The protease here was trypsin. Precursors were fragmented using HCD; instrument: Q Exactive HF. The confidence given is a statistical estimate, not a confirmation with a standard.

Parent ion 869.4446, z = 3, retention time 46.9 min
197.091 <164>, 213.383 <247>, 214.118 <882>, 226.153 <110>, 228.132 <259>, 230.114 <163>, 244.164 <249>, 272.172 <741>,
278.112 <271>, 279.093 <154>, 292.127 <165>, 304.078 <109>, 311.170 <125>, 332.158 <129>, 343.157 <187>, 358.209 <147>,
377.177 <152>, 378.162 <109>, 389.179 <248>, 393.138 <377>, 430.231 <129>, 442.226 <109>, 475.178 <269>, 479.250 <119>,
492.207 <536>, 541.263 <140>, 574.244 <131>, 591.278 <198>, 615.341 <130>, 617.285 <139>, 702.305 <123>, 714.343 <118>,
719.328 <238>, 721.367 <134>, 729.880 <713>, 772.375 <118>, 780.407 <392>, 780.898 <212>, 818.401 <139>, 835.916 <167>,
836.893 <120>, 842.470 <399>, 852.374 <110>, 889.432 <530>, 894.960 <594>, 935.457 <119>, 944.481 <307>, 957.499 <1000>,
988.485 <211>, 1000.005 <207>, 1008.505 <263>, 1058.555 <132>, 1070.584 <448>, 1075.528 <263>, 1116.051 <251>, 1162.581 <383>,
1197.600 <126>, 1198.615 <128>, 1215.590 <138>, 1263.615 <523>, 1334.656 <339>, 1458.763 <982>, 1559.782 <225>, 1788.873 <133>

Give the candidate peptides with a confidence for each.
* VNYDVQVTQTPYQIN[Deamidated]NIKENPK | near certain

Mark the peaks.
957.499,y8
1458.763,y12
214.118,b2
729.880,y12^2
894.960,y15^2
492.207,b4
1070.584,y9
842.470,y7
780.407,y13^2
393.138,internal-NYD
944.481,y16^2
278.112,internal-NY
475.178,b4-17
1008.505,y17^2
228.132,internal-VQ
1116.051,b19-18^2
244.164,y2
389.179,internal-PYQ
719.328,b6
1559.782,y13
1000.005,y17-17^2
591.278,b5
343.157,internal-DVQ
835.916,y14-17^2
292.127,internal-YQ
197.091,b2-17
230.114,internal-TQ
377.177,b3
358.209,y3
818.401,b7
721.367,y12-17^2
574.244,b5-17
615.341,y5
430.231,internal-VTQT
702.305,b6-17
479.250,y8^2
226.153,y2-18
378.162,internal-YDV
442.226,internal-DVQV

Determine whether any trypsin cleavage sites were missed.
1: after K18.

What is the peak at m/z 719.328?
m/z 719.328 corresponds to b6, i.e. the first 6 residues (VNYDVQ), charge 1+.